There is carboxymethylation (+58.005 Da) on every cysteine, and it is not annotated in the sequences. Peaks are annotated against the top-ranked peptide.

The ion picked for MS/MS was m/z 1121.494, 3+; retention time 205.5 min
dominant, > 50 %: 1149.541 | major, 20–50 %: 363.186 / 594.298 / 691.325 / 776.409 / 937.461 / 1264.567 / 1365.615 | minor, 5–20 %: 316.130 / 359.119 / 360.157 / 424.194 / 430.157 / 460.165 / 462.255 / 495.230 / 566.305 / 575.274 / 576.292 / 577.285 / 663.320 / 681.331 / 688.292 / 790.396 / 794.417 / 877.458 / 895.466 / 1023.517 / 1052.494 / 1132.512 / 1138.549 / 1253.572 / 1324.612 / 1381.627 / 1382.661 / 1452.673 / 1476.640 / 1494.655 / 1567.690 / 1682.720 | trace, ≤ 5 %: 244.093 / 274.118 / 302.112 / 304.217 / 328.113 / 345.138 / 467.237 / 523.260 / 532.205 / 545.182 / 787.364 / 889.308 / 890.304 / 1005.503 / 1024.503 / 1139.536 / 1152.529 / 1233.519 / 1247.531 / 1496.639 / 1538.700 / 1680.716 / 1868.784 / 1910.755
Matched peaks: y3 (363.186), y4 (462.255), y5 (577.285), y6 (691.325), y7 (790.396), y8 (937.461), y9 (1052.494), y10 (1149.541), y10++ (575.274), y11 (1264.567), y12 (1365.615), y13 (1494.655), b5 (424.194), b6 (495.230), b7 (594.298), b8 (681.331), b9 (794.417), b10 (895.466), b11 (1023.517), b12 (1138.549), b13 (1253.572), b14 (1324.612), b15 (1381.627), b16 (1452.673), b17 (1567.690), b18 (1682.720), y10-NH3 (1132.512), y11-NH3 (1247.531), y13-H2O (1476.640), b7-H2O (576.292), b8-H2O (663.320), b9-H2O (776.409), b10-H2O (877.458), b11-H2O (1005.503), a6 (467.237), a7 (566.305), int QD (244.093), int DW-CO (274.118), int DW (302.112), int WE (316.130), int DPD (328.113), int TQD (345.138), int QDD (359.119), int PDF (360.157), int QDDA (430.157), int TQDD (460.165), int DWET (532.205), int PDFVND (688.292)
Top hit: ASAGHAVSITQDDAGADDWETDPDFVNDVSEK
Estimated probability: 99%
Modifications: none; Theoretical neutral mass: 3361.4495 Da; Explained intensity: 91%; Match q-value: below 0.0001; From protein: Src substrate cortactin (CTTN, U3FT61); Residues: 4-35; Taxon: Callithrix jacchus; Order not fixed by the main ion series: A1-H5, S30-K32

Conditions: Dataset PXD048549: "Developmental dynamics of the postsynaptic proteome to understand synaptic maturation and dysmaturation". Organisms in this study: Callithrix jacchus and Mus musculus. Conditions of this sample: health: normal; time: adult; extract: postsynaptic density fraction. Protease used: trypsin. How were the spectra acquired? On Q Exactive HF-X, using HCD.